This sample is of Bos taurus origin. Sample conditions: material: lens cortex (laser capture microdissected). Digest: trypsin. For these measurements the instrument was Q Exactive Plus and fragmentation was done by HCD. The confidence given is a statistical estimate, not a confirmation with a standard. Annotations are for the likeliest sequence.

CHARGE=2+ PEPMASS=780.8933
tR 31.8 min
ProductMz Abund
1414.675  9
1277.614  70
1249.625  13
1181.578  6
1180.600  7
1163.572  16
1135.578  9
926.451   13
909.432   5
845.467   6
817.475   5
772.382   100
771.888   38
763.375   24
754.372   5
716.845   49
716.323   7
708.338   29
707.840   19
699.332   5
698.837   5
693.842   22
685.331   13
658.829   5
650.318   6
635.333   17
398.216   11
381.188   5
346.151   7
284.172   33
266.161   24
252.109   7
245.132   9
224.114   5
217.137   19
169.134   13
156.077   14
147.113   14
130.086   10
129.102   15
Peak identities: y1 at 147.113, y2 at 284.172, y3 at 398.216, y8 at 926.451, y11++ at 658.829, b2 at 245.132, b5 at 635.333, b7 at 845.467, b10 at 1163.572, b11 at 1277.614, b12 at 1414.675, b12++ at 707.840, y1-H2O at 129.102, y1-NH3 at 130.086, y2-H2O at 266.161, y3-NH3 at 381.188, y8-NH3 at 909.432, y11-NH3++ at 650.318, b12-H2O++ at 698.837, b12-NH3++ at 699.332, a2 at 217.137, a7 at 817.475, a10 at 1135.578, a11 at 1249.625, parent-H2O++ at 771.888, parent-NH3++ at 772.382, internal-NH-CO at 224.114, internal-NH at 252.109, b12++ 13C at 708.338
Rank 1: LMSFRPIC(+57.02)SANHK (99%)
Calculated monoisotopic mass: 1559.7701 Da
Error: +1.3 ppm
Intensity explained: 76%
Bond coverage: 6 of 12
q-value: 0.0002
From protein: Beta-crystallin A3 (CRYBA1, P11843)
Residues: 110-122